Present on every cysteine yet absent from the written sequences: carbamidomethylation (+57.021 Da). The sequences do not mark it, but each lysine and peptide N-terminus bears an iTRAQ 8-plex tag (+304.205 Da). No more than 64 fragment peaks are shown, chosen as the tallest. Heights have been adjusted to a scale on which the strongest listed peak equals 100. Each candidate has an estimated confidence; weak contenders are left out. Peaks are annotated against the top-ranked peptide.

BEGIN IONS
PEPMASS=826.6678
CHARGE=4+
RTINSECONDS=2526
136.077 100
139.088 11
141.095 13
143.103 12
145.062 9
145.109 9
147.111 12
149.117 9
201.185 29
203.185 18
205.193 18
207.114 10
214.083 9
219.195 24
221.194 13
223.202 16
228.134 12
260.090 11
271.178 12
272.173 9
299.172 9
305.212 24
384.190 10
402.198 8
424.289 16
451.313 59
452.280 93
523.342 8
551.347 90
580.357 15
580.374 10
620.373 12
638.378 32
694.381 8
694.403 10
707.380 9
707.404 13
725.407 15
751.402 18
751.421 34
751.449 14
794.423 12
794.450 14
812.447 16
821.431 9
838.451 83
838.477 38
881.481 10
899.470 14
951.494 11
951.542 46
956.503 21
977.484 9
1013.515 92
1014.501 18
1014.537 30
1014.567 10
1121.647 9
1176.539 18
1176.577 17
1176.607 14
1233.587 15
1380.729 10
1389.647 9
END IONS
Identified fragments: 136.077 [Y immonium] | 228.134 [internal GGL] | 299.172 [internal AGGL] | 305.212 [whole tag] | 424.289 [a1] | 451.313 [y1] | 452.280 [b1] | 523.342 [a2] | 551.347 [b2] | 580.357 [y2] | 620.373 [b3-H2O] | 638.378 [b3] | 694.403 [y3] | 707.404 [b4-H2O] | 725.407 [b4] | 751.421 [y4] | 794.423 [b5-H2O] | 812.447 [b5] | 821.431 [y5-NH3] | 838.451 [y5] | 899.470 [b6] | 951.542 [y6] | 956.503 [b7] | 1013.515 [b8] | 1121.647 [y8] | 1176.577 [b9] | 1233.587 [b10] | 1380.729 [y11] | 1389.647 [b12-H2O]
Putative peptide: FVSSSSGGYGSSFAGGLAGSDGLLSGNEK (prob. 0.99)
Formula: C129[13C]14H223N37[15N]2O50
Calculated monoisotopic mass: 3302.6516 Da
Matched intensity: 64%
Cleavages seen: 18 of 28
Protein match: IF rod domain-containing protein (KRT19, A0ABI7Z384)
Protein's organism: Felis catus
Observed mass: 3302.642 Da

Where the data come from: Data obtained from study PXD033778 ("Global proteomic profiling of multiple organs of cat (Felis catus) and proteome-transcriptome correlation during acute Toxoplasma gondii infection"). The sample under study is from Felis catus. The sample: time: 7 days post-infection. Enzymatic digestion was performed using trypsin. Source instrument: TripleTOF 5600.